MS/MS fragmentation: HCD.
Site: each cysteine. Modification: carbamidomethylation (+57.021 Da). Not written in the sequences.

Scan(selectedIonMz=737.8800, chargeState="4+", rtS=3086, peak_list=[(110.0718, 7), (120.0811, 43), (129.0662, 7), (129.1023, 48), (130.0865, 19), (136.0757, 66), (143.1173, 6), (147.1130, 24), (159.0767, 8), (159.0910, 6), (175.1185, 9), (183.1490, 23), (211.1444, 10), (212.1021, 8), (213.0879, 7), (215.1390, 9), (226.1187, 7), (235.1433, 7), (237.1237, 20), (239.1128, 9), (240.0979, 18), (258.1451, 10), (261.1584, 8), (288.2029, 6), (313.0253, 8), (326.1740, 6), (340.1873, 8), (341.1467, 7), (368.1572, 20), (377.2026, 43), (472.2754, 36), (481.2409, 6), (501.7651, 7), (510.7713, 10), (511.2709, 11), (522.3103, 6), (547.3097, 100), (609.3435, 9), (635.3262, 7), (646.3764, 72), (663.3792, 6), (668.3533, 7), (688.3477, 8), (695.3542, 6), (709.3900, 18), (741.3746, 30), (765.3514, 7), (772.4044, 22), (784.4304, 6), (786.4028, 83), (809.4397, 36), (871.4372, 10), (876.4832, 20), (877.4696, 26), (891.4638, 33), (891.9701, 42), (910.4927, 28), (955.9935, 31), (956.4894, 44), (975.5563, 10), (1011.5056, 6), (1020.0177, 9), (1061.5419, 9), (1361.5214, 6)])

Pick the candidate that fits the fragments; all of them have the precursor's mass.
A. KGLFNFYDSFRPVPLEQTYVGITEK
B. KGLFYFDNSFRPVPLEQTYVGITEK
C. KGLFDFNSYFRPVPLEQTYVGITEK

Best fit: B
Matches (b and y ions) = 11 for A, 13 for B and 11 for C.

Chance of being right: 90%
Matched peaks: {"120.0811": "Imm-F", "129.1023": "y1-H2O+", "130.0865": "y1-NH3+", "136.0757": "Imm-Y", "147.1130": "y1+", "183.1490": "int. PL-CO", "211.1444": "int. PL", "215.1390": "int. IT", "258.1451": "y2-H2O+", "261.1584": "int. LF", "340.1873": "int. PLE", "377.2026": "y3+", "472.2754": "y4-H2O+", "481.2409": "int. GLFY", "510.7713": "y9-H2O++", "511.2709": "y9-NH3++", "547.3097": "y5+", "609.3435": "b5+", "646.3764": "y6+", "688.3477": "b11++", "786.4028": "b13++", "809.4397": "y7+", "871.4372": "b7+", "891.4638": "b15++", "891.9701": "b15++ isotope", "910.4927": "y8+", "955.9935": "b16++", "956.4894": "b16++ isotope", "1011.5056": "b17-NH3++", "1020.0177": "b17++", "1061.5419": "b18-H2O++"}